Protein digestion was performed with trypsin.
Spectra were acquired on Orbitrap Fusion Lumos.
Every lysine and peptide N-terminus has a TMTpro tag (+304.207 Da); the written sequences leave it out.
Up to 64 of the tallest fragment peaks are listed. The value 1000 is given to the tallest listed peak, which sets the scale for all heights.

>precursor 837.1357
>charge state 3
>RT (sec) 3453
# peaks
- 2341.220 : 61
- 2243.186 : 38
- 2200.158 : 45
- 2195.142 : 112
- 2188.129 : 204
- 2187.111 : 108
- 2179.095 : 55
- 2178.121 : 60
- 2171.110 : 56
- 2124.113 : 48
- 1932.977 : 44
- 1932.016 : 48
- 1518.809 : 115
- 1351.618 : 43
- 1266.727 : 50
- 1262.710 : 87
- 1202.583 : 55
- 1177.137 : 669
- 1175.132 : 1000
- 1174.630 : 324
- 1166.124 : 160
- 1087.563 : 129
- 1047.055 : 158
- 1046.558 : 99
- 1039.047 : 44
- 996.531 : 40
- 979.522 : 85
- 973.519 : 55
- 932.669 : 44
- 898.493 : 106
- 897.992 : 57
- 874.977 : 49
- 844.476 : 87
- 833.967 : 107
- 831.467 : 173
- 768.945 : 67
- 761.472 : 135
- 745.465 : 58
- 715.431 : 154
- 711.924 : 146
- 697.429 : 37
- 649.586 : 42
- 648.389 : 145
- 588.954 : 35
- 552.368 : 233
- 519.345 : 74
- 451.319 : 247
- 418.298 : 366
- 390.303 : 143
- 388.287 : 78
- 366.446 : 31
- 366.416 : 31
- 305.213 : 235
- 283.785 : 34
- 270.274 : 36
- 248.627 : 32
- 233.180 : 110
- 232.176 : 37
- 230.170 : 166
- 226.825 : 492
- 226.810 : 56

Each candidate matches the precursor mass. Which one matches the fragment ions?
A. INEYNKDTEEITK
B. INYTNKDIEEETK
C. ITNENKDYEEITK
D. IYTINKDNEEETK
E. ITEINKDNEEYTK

E.

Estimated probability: 99%
Peak annotations:
305.213 cleaved tag
390.303 a1
418.298 b1
451.319 y1
519.345 b2
552.368 y2
648.389 b3
697.429 y3-H2O
711.924 b7²⁺
715.431 y3
761.472 b4
768.945 b8²⁺
831.467 prec-NH3³⁺
844.476 y4
874.977 y9²⁺
897.992 b10²⁺
898.493 b10²⁺+i
973.519 y5
979.522 b11²⁺
1046.558 y12²⁺
1047.055 y12²⁺+i
1087.563 y6
1202.583 y7